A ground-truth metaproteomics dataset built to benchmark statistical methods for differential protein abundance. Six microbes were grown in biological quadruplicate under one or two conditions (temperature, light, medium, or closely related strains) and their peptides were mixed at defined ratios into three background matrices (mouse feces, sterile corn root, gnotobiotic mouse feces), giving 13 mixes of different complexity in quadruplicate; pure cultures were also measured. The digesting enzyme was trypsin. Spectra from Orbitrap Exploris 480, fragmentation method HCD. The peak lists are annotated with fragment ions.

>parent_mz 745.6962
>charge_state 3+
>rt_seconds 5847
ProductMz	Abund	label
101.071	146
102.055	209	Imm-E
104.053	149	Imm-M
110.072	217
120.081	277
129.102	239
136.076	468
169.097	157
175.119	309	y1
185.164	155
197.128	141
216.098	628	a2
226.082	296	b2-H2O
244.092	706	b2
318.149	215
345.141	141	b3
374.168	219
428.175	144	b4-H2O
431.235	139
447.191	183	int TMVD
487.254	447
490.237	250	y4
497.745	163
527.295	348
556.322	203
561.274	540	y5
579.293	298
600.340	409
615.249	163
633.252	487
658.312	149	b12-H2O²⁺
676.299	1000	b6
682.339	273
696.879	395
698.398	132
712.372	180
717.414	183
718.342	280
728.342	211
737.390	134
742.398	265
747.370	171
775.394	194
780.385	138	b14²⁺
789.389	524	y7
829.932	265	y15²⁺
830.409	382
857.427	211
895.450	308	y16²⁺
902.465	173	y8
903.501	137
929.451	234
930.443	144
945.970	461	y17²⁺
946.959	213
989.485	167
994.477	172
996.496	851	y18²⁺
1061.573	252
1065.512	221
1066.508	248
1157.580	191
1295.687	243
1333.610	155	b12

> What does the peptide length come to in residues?
It has 20 residues.

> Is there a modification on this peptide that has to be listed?
No modification to report.

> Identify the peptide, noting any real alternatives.
NETTMVDRLSGELLDASNNR
Posterior probability: 99%

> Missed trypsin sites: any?
1 altogether: after R8.